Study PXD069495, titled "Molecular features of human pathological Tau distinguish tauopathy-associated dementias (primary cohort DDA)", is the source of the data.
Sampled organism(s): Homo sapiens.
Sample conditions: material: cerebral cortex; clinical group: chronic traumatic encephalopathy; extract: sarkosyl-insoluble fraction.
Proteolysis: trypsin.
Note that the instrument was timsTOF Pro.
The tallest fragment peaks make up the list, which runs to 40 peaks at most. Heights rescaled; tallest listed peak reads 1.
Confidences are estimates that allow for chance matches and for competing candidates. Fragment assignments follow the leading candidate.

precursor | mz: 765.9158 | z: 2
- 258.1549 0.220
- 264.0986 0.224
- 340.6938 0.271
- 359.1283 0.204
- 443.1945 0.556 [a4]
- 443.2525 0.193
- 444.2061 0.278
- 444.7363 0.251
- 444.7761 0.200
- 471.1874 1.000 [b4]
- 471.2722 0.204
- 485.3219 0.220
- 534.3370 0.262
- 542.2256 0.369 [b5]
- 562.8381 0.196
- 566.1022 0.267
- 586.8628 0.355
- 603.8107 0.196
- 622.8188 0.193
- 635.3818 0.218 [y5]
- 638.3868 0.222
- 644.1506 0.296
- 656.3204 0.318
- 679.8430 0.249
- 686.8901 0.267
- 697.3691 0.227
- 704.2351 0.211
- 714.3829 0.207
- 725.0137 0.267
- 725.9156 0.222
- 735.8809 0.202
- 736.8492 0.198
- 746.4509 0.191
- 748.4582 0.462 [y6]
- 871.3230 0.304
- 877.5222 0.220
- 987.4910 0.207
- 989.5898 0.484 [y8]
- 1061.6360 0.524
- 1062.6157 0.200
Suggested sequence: [-17.0265]-QDMLALQIIDLFK
P(correct): 0.90
Modifications: cyclisation to pyroglutamate on the N-terminus
Calculated monoisotopic mass: 1529.8164 Da
Mass error: +0.5 ppm
Bond coverage: 4 of 12
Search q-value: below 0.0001